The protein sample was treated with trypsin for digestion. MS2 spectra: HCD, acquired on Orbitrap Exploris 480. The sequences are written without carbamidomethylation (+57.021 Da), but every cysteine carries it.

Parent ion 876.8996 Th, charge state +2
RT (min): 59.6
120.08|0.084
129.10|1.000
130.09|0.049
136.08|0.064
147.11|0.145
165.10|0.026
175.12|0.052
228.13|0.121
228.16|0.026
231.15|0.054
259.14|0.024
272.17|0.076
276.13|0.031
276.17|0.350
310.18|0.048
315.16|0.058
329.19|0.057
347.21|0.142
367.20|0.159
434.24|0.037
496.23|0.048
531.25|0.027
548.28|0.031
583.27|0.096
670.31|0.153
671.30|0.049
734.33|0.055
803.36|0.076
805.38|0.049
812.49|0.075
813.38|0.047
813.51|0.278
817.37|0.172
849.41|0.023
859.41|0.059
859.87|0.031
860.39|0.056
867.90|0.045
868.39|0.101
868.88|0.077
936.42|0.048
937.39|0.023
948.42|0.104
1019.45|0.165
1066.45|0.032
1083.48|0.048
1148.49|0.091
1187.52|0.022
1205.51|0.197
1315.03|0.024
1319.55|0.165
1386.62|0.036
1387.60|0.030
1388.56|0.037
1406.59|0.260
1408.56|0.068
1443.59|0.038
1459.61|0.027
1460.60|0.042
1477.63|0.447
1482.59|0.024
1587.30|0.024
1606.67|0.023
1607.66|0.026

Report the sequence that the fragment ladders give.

Since the precursor at m/z 876.8996 has charge 2+, its neutral mass is 1751.785 Da.

The y ladder begins at 19.018 (water plus a proton) and is read from the C-terminus:
y1 147.11: +128.09 = K
y2 310.18: +163.07 = Y
y3 367.20: +57.02 = G
y4 496.23: +129.03 = E
y5 583.27: +87.04 = S
y6 670.31: +87.04 = S
y7 817.37: +147.06 = F
y8 948.42: +131.05 = M
y9 1019.45: +71.03 = A
y10 1148.49: +129.04 = E
y11 1205.51: +57.02 = G
y12 1319.55: +114.04 = N
y13 1406.59: +87.04 = S
y14 1477.63: +71.04 = A
From the last y ion to the intact peptide (MH+): 275.16 = a mass that would fit F + K

From the N-terminus, the b series, with one proton (1.007) as its origin:
b2 276.17: +275.16 = a mass that would fit F + K
b3 347.21: +71.04 = A
b4 434.24: +87.03 = S
b5 548.28: +114.04 = N
b7 734.33: +186.05 = a mass that would fit A + D, or E + G
b8 805.38: +71.05 = A
b9 936.42: +131.04 = M
b10 1083.48: +147.06 = F
b(n) 1606.67: +523.19 = a stretch that the mass alone does not identify
Spacing between the final b ion and MH+ minus water: 128.11 = K

That gives [275.16 Da]ASNGEAMFSSEGYK; these steps do not settle the rest.

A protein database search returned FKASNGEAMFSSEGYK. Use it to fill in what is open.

- FK: calculated 275.163, observed 275.16
The peptide's calculated mass is 1751.782 Da.

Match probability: 99%
Assigned peaks: {"immonium F": 120.08, "y1-H2O": 129.10, "y1-NH3": 130.09, "immonium Y": 136.08, "y1": 147.11, "b2-NH3": 259.14, "b2": 276.17, "y2": 310.18, "b3-H2O": 329.19, "b3": 347.21, "y3": 367.20, "b4": 434.24, "y4": 496.23, "b5-NH3": 531.25, "b5": 548.28, "y5": 583.27, "y6": 670.31, "b7": 734.33, "y15^2+": 803.36, "b8": 805.38, "y7": 817.37, "precursor-H2O^2+": 867.90, "precursor-NH3^2+": 868.39, "b9": 936.42, "y8": 948.42, "y9": 1019.45, "b10-NH3": 1066.45, "b10": 1083.48, "y10": 1148.49, "y11-H2O": 1187.52, "y11": 1205.51, "y12": 1319.55, "b13": 1386.62, "y13-H2O": 1388.56, "y13": 1406.59, "y14-H2O": 1459.61, "y14-NH3": 1460.60, "y14": 1477.63, "b15": 1606.67, "b15 isotope": 1607.66}